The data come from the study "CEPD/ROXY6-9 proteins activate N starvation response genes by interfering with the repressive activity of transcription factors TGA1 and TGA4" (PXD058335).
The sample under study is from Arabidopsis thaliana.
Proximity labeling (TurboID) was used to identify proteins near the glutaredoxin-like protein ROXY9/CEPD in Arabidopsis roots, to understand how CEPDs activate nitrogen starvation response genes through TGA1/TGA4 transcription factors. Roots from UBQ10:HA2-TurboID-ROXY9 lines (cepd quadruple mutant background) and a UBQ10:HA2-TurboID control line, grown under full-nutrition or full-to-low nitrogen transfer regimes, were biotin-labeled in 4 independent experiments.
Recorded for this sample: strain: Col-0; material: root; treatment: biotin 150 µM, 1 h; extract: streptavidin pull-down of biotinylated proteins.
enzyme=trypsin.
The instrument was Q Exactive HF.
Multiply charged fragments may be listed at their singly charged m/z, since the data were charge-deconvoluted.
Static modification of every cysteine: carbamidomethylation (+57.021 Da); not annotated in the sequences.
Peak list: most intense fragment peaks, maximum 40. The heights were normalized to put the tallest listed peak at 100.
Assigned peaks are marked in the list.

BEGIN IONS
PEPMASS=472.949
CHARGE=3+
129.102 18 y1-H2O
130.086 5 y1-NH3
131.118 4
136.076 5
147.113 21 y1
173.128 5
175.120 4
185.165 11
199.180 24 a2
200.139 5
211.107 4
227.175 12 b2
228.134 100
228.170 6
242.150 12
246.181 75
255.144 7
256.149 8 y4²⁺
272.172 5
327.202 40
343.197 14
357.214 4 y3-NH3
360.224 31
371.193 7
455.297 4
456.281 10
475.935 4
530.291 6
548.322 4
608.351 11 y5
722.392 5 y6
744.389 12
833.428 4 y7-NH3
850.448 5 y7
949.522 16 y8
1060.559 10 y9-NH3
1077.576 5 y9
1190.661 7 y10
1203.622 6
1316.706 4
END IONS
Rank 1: ILLQVQNPHNIK
Posterior probability: 99%
Formula: C64H109N19O17
Explained intensity: 28%
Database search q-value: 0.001
Order taken from the database: H9-I11